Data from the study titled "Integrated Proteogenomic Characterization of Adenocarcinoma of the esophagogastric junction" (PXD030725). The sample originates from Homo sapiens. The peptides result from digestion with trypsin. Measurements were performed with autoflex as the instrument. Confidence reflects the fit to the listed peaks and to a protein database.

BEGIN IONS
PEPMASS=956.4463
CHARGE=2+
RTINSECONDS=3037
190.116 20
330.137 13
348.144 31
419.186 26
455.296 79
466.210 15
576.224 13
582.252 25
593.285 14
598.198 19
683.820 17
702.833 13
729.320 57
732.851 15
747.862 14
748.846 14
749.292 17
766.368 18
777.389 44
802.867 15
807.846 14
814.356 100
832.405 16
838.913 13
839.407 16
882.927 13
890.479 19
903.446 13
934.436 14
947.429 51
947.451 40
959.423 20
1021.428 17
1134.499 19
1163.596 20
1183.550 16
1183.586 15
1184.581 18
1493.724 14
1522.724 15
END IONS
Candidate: KVQVPNC[Carbamidomethyl]DEIFYAGTGN 0.80
Neutral mass: 1910.878 Da
Explained peaks: 419.19 y5, 582.25 y6, 729.32 y7, 455.30 b4, 1183.59 b10, 1493.72 b12, 330.14 y4-H2O, 802.87 b14-NH3²⁺, 947.45 precursor-H2O²⁺, 1184.58 b10 13C